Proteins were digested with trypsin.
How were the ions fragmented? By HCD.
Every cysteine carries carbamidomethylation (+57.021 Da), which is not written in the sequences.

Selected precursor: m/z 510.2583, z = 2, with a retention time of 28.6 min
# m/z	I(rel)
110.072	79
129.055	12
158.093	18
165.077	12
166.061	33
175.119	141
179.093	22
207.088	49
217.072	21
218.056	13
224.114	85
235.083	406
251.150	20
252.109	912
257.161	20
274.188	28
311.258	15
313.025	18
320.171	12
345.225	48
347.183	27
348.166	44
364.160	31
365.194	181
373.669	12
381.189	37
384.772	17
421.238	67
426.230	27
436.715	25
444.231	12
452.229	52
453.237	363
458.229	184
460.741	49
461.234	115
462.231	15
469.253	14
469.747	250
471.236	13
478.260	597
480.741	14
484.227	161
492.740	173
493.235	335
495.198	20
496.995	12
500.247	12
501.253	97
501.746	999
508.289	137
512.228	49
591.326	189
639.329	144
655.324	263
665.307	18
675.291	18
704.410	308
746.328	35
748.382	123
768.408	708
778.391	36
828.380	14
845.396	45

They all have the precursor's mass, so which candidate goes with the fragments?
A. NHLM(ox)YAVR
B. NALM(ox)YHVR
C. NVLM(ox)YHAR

A fits best.

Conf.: very high, 99%
Annotated peaks: 175.119 y1, 274.188 y2, 345.225 y3, 508.289 y4, 655.324 y5, 768.408 y6, 453.237 y7^2, 252.109 b2, 365.194 b3, 512.228 b4, 675.291 b5, 746.328 b6, 373.669 b6^2, 845.396 b7, 158.093 y1-17, 257.161 y2-17, 591.326 y5-64, 704.410 y6-64, 421.238 y7-64^2, 235.083 b2-17, 347.183 b3-18, 348.166 b3-17, 495.198 b4-17, 828.380 b7-17, 224.114 a2, 478.260 precursor-64^2, 501.253 precursor-18^2, 501.746 precursor-17^2, 251.150 internal HL, 110.072 imm. H